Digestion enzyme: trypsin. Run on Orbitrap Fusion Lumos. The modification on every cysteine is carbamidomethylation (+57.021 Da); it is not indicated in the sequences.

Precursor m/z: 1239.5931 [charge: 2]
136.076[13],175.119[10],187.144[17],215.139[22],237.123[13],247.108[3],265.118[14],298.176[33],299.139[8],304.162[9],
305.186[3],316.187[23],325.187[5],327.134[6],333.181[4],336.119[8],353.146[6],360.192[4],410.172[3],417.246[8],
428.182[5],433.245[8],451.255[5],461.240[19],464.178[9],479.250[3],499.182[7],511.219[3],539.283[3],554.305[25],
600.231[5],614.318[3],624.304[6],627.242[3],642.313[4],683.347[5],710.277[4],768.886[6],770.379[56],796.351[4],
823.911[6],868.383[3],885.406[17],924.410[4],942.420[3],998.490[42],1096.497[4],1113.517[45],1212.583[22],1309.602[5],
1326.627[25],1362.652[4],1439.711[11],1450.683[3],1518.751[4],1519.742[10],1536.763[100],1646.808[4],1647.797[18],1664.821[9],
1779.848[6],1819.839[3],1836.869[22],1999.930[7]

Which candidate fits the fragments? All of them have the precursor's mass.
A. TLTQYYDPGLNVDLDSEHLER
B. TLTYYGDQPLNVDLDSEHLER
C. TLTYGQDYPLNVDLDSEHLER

Answer: B
The b and y ion matches total 14 for A, 23 for B and 19 for C.

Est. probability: 99%
Assigned peaks:
- y13, 1536.763
- y6, 770.379
- y9, 1113.517
- y8, 998.490
- b3-18, 298.176
- y4, 554.305
- y11, 1326.627
- b3, 316.187
- y10, 1212.583
- y16, 1836.869
- b2, 215.139
- b4-18, 461.240
- y14-17, 1647.797
- a2, 187.144
- y7, 885.406
- int TY, 265.118
- int TY-28, 237.123
- imm Y, 136.076
- y12, 1439.711
- y1, 175.119
- y13-17, 1519.742
- int YGDQ, 464.178
- y14, 1664.821
- y2, 304.162
- int YGD, 336.119
- int YY-28, 299.139
- y3, 417.246
- int YYGD, 499.182
- y17, 1999.930
- int YY, 327.134
- y15, 1779.848
- y14-18^2, 823.911
- y13^2, 768.886
- b5-18, 624.304
- int PLN, 325.187
- y11-17, 1309.602
- int TYY, 428.182
- y5, 683.347
- a4, 451.255
- b5, 642.313
- b7-18, 796.351
- b8-18, 924.410
- y13-18, 1518.751
- y14-18, 1646.808
- y9-17, 1096.497
- y16-17, 1819.839
- int PLNVD, 539.283
- int TY-18, 247.108
- b4, 479.250
- int TYY-18, 410.172
- b8, 942.420
- y7-17, 868.383
- a5, 614.318